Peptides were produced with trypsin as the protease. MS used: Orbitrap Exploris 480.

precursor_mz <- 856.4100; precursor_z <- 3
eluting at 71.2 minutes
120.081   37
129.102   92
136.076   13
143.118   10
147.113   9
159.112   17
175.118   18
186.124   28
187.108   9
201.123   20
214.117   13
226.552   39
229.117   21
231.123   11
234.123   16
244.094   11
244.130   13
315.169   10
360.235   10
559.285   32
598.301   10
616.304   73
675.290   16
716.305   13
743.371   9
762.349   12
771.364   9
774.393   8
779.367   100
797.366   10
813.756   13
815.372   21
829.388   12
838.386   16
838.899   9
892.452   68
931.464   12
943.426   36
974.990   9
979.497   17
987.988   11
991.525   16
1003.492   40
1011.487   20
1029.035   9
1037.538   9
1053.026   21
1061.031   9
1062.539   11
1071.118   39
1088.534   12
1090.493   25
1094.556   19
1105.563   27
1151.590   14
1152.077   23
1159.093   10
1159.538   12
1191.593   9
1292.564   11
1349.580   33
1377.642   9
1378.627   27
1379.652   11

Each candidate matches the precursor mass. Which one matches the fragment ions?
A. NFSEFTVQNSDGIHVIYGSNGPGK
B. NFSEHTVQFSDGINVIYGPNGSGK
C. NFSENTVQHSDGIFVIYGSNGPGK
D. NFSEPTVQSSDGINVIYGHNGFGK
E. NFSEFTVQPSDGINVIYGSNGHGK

The answer is B.

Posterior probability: 99%
Fragment matches:
  779.367 y8+
  129.102 y1-H2O+
  616.304 y7+
  892.452 y9+
  120.081 imm(F)
  943.426 b8+
  1349.580 b12+
  559.285 y6+
  186.124 y2-H2O+
  1105.563 y11+
  1090.493 b9+
  815.372 b7+
  201.123 TV internal
  234.123 a2+
  838.386 b15++
  991.525 y10+
  675.290 b12++
  136.076 imm(Y)
  214.117 NV internal
  716.305 b6+
  1088.534 y11-NH3+
  762.349 y8-NH3+
  829.388 b15-H2O++
  1292.564 b11+
  797.366 b7-H2O+
  598.301 y7-H2O+
  147.113 y1+
  187.108 y2-NH3+